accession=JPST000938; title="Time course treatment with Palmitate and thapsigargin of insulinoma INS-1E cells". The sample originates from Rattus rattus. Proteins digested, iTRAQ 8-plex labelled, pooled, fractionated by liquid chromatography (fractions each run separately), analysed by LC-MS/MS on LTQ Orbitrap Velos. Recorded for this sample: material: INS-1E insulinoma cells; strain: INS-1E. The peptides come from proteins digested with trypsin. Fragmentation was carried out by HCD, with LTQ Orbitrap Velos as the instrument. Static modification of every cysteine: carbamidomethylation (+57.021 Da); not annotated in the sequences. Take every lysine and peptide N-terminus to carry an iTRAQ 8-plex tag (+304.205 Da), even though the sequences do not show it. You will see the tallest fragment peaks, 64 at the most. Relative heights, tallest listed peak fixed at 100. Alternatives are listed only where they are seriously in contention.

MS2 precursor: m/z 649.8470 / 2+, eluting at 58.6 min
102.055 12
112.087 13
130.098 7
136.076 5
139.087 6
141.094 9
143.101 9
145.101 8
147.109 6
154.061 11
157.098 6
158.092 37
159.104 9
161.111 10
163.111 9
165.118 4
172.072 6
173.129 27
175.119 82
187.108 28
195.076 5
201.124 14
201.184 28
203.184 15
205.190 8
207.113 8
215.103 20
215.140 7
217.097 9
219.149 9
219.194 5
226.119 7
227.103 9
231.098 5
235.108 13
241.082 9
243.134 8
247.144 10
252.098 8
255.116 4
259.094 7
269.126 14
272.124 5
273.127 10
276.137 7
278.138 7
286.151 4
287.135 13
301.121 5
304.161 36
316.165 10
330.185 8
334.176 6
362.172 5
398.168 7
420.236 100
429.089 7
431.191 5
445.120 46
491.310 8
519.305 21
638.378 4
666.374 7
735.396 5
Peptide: DVFSLEER - almost certain
Calculated mass: 1297.6821 Da | Intensity explained: 42% | Bond coverage: 5 of 7 | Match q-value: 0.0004 | Protein match: Sodium/potassium/calcium exchanger 2 (Slc24a2, O54701) | Position in protein: 124-131 | Residues the ladder does not order: S4-E6
Fragment matches: 102.055 (immonium E); 112.087 (immonium R-NH3); 158.092 (y1-NH3); 175.119 (y1); 286.151 (y2-H2O); 287.135 (y2-NH3); 304.161 (y2); 316.165 (VFS-H2O internal); 334.176 (VFS internal); 420.236 (b1); 491.310 (a2); 519.305 (b2); 638.378 (a3); 666.374 (b3); 735.396 (b4-H2O)